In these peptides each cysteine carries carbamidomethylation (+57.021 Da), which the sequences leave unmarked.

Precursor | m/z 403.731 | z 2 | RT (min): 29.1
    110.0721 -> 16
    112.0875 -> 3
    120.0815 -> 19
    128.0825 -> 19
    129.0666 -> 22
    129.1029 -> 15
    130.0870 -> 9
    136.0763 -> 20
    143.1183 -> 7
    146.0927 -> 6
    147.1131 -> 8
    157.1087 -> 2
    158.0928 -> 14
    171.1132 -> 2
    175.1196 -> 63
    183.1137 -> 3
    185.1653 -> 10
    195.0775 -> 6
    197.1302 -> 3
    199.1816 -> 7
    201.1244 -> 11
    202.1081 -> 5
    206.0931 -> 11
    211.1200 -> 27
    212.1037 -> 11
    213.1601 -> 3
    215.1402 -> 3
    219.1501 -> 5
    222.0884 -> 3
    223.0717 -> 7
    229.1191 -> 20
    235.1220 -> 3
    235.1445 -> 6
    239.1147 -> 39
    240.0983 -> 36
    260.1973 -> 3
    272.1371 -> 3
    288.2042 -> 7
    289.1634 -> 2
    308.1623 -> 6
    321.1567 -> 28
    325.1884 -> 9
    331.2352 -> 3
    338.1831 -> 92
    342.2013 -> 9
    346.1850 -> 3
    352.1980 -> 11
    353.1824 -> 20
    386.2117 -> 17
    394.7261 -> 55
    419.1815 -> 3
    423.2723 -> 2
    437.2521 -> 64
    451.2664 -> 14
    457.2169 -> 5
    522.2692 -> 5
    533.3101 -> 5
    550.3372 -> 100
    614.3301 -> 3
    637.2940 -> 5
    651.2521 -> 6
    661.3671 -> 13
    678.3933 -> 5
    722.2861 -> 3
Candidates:
1. QQLVYR (prob. 0.95)
Share of listed intensity explained: 64%
Order not shown by the fragments: none
Ion assignments: 112.0875 -> imm(R-NH3), 136.0763 -> imm(Y), 157.1087 -> y1-H2O, 158.0928 -> y1-NH3, 175.1196 -> y1, 185.1653 -> internal LV-CO, 213.1601 -> internal LV, 239.1147 -> b2-H2O, 240.0983 -> b2-NH3, 321.1567 -> y2-NH3, 338.1831 -> y2, 352.1980 -> b3-H2O, 353.1824 -> b3-NH3, 394.7261 -> precursor-H2O++, 437.2521 -> y3, 451.2664 -> b4-H2O, 533.3101 -> y4-NH3, 550.3372 -> y4, 614.3301 -> b5-H2O, 661.3671 -> y5-NH3, 678.3933 -> y5

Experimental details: Sample: Homo sapiens. Enzymatic digestion was performed using trypsin. Which fragmentation method? HCD.